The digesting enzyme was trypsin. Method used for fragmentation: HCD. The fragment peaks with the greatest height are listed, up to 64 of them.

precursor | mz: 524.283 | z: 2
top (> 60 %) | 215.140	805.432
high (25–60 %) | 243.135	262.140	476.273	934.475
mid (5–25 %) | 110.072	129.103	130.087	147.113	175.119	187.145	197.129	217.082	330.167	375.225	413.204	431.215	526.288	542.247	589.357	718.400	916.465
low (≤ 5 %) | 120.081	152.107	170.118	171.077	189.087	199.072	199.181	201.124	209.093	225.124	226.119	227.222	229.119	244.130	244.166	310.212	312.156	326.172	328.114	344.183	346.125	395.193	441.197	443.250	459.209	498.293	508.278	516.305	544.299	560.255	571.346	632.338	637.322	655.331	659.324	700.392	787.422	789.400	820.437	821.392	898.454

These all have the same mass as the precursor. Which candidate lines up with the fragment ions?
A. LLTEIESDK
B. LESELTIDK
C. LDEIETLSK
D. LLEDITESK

B, peptide LESELTIDK.

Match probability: 0.99
What each peak is: 129.103 [y1-H2O]; 130.087 [y1-NH3]; 147.113 [y1]; 189.087 [internal ES-CO]; 199.072 [internal ES-H2O]; 201.124 [internal ID-CO]; 215.140 [a2]; 217.082 [internal ES]; 225.124 [b2-H2O]; 229.119 [internal ID]; 243.135 [b2]; 244.130 [y2-H2O]; 262.140 [y2]; 312.156 [b3-H2O]; 326.172 [internal ELT-H2O]; 328.114 [internal ESE-H2O]; 330.167 [b3]; 344.183 [internal ELT]; 346.125 [internal ESE]; 375.225 [y3]; 431.215 [a4]; 441.197 [b4-H2O]; 443.250 [internal LTID]; 459.209 [b4]; 476.273 [y4]; 571.346 [y5-H2O]; 589.357 [y5]; 655.331 [b6-H2O]; 700.392 [y6-H2O]; 718.400 [y6]; 787.422 [y7-H2O]; 805.432 [y7]; 916.465 [y8-H2O]; 934.475 [y8]